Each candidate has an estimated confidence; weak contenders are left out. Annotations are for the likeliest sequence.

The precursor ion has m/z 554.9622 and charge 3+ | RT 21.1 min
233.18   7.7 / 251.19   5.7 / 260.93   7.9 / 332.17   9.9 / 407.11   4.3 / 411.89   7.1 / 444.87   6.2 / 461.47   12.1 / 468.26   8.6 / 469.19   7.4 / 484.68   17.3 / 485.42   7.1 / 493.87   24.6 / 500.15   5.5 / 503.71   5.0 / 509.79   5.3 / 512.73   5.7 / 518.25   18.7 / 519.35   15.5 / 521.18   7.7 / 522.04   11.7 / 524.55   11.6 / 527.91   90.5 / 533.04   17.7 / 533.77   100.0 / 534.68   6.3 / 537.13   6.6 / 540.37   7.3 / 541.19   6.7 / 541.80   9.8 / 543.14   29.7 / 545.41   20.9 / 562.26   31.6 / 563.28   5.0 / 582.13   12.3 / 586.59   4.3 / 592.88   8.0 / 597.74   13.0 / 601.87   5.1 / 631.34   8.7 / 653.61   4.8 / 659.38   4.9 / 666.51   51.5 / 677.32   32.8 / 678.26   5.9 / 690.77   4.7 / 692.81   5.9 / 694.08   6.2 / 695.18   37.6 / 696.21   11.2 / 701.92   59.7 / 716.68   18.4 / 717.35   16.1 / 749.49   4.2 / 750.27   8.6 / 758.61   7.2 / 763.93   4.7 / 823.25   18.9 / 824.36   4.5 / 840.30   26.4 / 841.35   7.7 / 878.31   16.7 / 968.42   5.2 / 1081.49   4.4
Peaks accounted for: 562.26: y5; 677.32: y6 +D; 840.30: y7 +Y; 1081.49: y9 +LK; 597.74: y10^2 +L; 666.51: y11^2 +H; 701.92: y12^2 +A; 468.26: y12^3; 758.61: y13^2 +L; 260.93: b2 +M[Oxidation]L; 332.17: b3 +A; 582.13: b5 +HL; 695.18: b6 +L; 493.87: b8^2 +KY; 601.87: b10^2 +DT; 716.68: b12^2 +TQ; 233.18: a2; 484.68: y8^2 or b8-H2O^2; 823.25: b7 or y7-NH3; 563.28: y5 M+1; 678.26: y6 M+1; 696.21: b6 M+1; 841.35: y7 M+1
Match: M[Oxidation]LAHLLKYDTTQGR
Conf.: 99%
Modifications: oxidation on M1; Formula: C72H119N21O22S; Precursor mass error: +5.3 ppm; Bonds covered: 11 of 13; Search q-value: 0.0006; Protein match: Glyceraldehyde-3-phosphate dehydrogenase (C8U37_105161, A0A2T5IN64); Measured neutral mass: 1661.865 Da; Residues the ladder does not order: T11-Q12, G13-R14

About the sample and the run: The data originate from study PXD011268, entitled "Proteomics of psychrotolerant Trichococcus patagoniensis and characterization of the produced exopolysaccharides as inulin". The sample was taken from Trichococcus patagoniensis. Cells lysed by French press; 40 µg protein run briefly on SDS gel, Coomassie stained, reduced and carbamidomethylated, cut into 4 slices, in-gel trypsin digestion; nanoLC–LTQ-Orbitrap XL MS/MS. Conditions of this sample: strain: DSM 18806T; material: cells; treatment: growth at 0 °C; extract: French press lysate, in-gel tryptic digest; fraction: gel slice c. Digestion: trypsin. Fragmentation method: CID. MS2 resolution: low (0.5 m/z tolerance).